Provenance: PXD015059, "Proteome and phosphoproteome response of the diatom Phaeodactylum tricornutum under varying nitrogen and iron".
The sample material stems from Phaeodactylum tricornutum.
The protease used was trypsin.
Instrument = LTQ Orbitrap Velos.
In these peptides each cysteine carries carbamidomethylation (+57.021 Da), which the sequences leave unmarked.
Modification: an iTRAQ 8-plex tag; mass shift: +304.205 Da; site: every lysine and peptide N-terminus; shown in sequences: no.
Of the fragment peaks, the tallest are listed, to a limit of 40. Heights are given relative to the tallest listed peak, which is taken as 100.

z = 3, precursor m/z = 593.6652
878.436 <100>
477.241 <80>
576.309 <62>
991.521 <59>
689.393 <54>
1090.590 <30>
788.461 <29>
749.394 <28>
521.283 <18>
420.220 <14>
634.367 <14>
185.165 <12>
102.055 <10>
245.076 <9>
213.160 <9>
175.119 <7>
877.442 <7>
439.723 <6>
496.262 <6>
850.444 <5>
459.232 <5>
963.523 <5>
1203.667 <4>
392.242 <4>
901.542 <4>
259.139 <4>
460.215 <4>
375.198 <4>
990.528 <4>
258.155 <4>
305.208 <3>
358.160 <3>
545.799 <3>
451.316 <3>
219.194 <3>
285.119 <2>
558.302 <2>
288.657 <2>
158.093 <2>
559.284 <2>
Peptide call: SEIDEIVLVGGSTR
Match probability: 99%
Alternative assignments: none
Modifications: only the fixed ones
Calculated monoisotopic mass: 1777.9728 Da
Precursor mass error: +0.5 ppm
Share of listed intensity explained: 94%
Bond coverage: 11 of 13
Source protein: BiP (Q41074)
Location: 356-369
Neutral mass: 1777.974 Da
Stretches of unproven order: G11-T13
Labelled peaks:
ion	m/z
imm E	102.055
y1-NH3	158.093
y1	175.119
internal IV-CO	185.165
internal IV	213.160
internal DE	245.076
y2-H2O	258.155
y2-NH3	259.139
y6++	288.657
internal EID	358.160
b1	392.242
y4	420.220
y5-H2O	459.232
y5-NH3	460.215
y5	477.241
b2	521.283
y6-H2O	558.302
y6-NH3	559.284
y6	576.309
b3	634.367
y7	689.393
b4	749.394
y8	788.461
a5	850.444
b5	878.436
y9	901.542
a6	963.523
b6	991.521
b7	1090.590
b8	1203.667